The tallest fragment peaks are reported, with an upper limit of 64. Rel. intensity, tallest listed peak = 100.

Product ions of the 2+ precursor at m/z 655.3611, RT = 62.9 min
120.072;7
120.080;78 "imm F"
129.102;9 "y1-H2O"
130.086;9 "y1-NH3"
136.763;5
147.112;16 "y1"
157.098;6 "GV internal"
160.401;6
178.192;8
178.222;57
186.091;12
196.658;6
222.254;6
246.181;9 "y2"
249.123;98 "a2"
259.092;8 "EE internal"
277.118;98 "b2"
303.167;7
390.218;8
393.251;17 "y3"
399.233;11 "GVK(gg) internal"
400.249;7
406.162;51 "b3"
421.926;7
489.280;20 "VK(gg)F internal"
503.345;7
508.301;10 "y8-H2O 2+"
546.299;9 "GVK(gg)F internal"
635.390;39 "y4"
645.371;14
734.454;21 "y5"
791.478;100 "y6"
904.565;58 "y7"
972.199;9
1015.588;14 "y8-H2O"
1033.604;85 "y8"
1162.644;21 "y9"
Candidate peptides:
1) FEELGVK(gg)FVK, probability 0.99
Formula: C62H96N14O17
Error: -0.1 ppm
Cleavages seen: 9 of 9
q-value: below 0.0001
Protein match: Lactoylglutathione lyase (GLO1, Q04760)
Location: 142-151
Protein's organism: Homo sapiens
Measured neutral mass: 1308.708 Da

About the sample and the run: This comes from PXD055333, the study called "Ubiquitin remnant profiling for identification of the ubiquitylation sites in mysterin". Sample organism: Homo sapiens. Experimental condition: strain: HEK293T; material: cells; genotype: mysterin ATPase mutant (K2426A/K2775A) overexpression; extract: K-ε-GG ubiquitin remnant peptide enrichment. Peptides were produced with trypsin as the protease. Instrument used: Orbitrap Fusion Lumos. Fragmentation used: HCD.